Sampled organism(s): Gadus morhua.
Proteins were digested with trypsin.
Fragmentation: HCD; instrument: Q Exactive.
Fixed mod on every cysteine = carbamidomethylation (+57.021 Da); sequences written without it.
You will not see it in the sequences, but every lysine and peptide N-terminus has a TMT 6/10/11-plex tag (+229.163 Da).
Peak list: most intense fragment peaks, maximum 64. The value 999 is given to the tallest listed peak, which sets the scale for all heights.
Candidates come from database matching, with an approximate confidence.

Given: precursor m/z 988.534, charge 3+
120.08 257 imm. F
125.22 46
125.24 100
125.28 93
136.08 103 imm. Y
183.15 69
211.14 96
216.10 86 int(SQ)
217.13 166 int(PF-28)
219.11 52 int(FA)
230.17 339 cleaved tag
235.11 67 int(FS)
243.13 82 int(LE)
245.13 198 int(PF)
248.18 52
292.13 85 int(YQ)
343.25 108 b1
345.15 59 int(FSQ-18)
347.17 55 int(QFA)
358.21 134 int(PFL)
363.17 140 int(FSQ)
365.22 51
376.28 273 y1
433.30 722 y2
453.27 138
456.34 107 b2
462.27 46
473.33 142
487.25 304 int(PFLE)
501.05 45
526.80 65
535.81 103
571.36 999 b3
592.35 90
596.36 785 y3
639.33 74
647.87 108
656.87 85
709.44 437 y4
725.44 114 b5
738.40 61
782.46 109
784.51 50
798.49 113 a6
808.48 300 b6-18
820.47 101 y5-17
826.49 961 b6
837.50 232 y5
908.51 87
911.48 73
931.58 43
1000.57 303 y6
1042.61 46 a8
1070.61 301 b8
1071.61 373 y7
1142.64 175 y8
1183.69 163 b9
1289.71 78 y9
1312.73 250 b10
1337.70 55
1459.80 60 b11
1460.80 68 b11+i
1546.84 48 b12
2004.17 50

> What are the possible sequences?
LLDPGTPFLEFSQFAAYQLYGK (99%)

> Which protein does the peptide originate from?
methylcrotonoyl-CoA carboxylase (mccc2, A0A8C5BVI6), residues 91 to 112.